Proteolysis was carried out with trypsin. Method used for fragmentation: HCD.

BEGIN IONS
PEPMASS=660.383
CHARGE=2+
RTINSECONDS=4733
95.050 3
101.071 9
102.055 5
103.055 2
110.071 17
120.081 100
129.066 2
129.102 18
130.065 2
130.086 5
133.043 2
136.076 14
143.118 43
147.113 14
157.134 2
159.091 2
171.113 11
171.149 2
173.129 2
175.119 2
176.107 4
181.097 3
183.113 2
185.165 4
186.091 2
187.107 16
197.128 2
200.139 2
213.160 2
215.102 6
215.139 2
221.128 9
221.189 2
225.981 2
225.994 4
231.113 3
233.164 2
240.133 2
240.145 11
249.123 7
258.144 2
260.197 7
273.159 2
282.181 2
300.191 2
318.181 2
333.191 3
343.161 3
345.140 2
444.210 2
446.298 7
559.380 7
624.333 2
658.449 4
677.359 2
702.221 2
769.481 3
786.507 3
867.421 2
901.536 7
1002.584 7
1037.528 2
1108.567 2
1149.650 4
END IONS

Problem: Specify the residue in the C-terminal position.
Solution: K, lysine.

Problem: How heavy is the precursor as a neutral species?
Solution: Computed: 1318.751 Da. Method: (m/z − 1.00728) × 2.

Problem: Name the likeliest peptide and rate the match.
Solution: GIFTDQVLSVLK
Estimated confidence: 0.99

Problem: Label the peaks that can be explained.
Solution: 147.11: y1 | 260.20: y2 | 446.30: y4 | 559.38: y5 | 658.45: y6 | 786.51: y7 | 901.54: y8 | 1002.58: y9 | 1149.65: y10 | 171.11: b2 | 318.18: b3 | 129.10: y1-H2O | 130.09: y1-NH3 | 769.48: y7-NH3 | 143.12: a2 | 185.17: int(VL-CO) | 187.11: int(SV) | 213.16: int(VL) | 221.13: int(FT-CO) | 231.11: int(FT-H2O) | 249.12: int(FT) | 282.18: int(VLS-H2O) | 300.19: int(VLS) | 343.16: int(DQV) | 345.14: int(TDQ) | 444.21: int(TDQV) | 101.07: Imm-Q | 120.08: Imm-F

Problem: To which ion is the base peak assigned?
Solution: The ion observed at m/z 120.081 is Imm-F. It represents the immonium ion of phenylalanine.

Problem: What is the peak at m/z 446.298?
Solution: That's y4 at m/z 446.298, in other words the last 4 residues (SVLK), charge 1+.

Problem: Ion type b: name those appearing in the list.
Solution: b2 and b3.